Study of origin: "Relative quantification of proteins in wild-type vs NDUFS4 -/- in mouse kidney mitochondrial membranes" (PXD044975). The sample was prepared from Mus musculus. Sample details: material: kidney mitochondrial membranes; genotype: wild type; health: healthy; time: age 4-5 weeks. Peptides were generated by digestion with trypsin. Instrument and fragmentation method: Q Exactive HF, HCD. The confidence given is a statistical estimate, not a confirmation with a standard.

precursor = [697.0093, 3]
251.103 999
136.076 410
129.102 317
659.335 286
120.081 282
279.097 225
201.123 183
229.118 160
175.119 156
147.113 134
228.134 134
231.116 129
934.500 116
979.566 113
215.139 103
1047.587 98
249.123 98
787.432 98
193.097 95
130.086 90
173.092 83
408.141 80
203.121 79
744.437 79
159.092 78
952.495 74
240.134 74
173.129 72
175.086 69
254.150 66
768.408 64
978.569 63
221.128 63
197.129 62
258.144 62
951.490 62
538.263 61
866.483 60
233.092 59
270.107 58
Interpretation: DYEFTEGTVIFKPGETQK
Chance of being right: 90%
Elemental formula: C95H141N21O32
Calculated monoisotopic mass: 2088.0052 Da
Observed mass: 2088.006 Da
Specificity: one end was not made by the enzyme
Residues the ladder does not order: D1-Y2, F4-V9, P13-Q17
Identified fragments: 251.103: a2, 136.076: imm(Y), 129.102: y1-H2O, 659.335: y6, 120.081: imm(F), 279.097: b2, 201.123: internal-TV, 147.113: y1, 934.500: y8, 1047.587: y9, 249.123: internal-FT, 787.432: y7, 130.086: y1-NH3, 408.141: b3, 173.129: internal-TV-CO, 221.128: internal-FT-CO, 258.144: y2-NH3